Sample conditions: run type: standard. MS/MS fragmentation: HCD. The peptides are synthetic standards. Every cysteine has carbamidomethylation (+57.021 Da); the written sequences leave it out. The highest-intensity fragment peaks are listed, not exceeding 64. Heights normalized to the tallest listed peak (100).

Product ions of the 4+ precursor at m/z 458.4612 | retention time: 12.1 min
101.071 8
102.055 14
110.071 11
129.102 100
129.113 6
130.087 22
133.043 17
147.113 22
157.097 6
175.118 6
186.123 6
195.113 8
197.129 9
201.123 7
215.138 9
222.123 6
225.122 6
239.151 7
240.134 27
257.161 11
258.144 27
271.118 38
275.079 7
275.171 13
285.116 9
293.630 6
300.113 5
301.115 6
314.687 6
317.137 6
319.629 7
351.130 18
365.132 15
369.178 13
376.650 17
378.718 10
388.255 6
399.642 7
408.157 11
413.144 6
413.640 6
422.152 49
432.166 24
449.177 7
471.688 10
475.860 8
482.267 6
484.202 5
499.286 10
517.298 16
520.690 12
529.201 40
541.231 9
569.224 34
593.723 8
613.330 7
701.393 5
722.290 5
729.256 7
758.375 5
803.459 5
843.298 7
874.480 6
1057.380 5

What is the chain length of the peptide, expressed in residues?
It contains 14 residues.

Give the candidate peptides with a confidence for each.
{"CRDHCNVDEKEIQK": 0.99}

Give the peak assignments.
- 147.113: y1
- 275.171: y2
- 388.255: y3
- 517.298: y4
- 317.137: b2
- 432.166: b3
- 569.224: b4
- 285.116: b4++
- 729.256: b5
- 365.132: b5++
- 843.298: b6
- 422.152: b6++
- 471.688: b7++
- 529.201: b8++
- 593.723: b9++
- 722.290: b11++
- 129.102: y1-H2O
- 130.087: y1-NH3
- 257.161: y2-H2O
- 258.144: y2-NH3
- 499.286: y4-H2O
- 314.687: y5-NH3++
- 378.718: y6-H2O++
- 300.113: b2-NH3
- 413.144: b6-H2O++
- 413.640: b6-NH3++
- 520.690: b8-NH3++
- 133.043: a1
- 541.231: a4
- 275.079: internal CN
- 101.071: imm. Q
- 102.055: imm. E
- 110.071: imm. H
- 129.113: imm. R